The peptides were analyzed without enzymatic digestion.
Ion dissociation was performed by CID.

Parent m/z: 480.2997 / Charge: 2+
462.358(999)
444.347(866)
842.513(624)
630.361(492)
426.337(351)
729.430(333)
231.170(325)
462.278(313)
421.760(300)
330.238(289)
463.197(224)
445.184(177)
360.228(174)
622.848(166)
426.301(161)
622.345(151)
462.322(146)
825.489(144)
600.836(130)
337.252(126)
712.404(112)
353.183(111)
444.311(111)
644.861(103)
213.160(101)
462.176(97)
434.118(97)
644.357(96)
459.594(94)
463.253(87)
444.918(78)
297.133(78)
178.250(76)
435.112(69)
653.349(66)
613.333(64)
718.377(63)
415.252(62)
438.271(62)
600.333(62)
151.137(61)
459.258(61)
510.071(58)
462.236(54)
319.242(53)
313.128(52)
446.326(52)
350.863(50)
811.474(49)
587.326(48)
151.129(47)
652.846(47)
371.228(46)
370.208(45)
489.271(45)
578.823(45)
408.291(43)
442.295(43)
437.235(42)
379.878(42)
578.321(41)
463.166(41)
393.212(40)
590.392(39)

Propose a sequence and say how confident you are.
ALANLFVIV (good)

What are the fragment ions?
- y2-H2O, 213.160
- y2, 231.170
- y3, 330.238
- b4-NH3, 353.183
- LFV internal, 360.228
- b4, 370.208
- y5, 590.392
- b6-NH3, 613.333
- b6, 630.361
- b7-NH3, 712.404
- b7, 729.430
- b8-NH3, 825.489
- b8, 842.513

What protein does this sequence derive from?
Ubiquitin-conjugating enzyme E2 J2 (UBE2J2, Q8N2K1), residues 232 to 240.

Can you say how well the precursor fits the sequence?
Theoretical m/z 480.2999; mass error -0.3 ppm.